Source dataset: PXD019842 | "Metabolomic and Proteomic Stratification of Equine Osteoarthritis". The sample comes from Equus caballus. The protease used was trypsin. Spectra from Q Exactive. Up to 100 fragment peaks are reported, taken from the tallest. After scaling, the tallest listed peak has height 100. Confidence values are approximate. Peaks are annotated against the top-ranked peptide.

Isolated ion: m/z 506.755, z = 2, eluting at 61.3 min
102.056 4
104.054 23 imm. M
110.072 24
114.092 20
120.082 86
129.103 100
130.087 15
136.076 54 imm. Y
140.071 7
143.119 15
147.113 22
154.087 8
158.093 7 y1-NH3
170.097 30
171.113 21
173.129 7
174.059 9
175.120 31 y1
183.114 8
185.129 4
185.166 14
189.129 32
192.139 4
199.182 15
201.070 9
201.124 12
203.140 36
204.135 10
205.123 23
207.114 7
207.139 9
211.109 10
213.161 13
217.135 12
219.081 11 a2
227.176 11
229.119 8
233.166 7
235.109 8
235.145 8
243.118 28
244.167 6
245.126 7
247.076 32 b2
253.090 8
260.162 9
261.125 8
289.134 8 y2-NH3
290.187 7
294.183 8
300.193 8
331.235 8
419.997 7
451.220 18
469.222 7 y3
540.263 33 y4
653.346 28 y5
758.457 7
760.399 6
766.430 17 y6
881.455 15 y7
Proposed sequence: MDILAYMR (0.99)
Mods: none
Formula: C44H73N11O12S2
Theoretical neutral mass: 1011.4882 Da
Intensity explained: 26%
Backbone bonds with an ion: 6 of 7
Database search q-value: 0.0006
From protein: Glutathione peroxidase (GPX3, A0A9L0SW24)
Residues: 216-223
Organism: Equus caballus
Precursor neutral mass: 1011.495 Da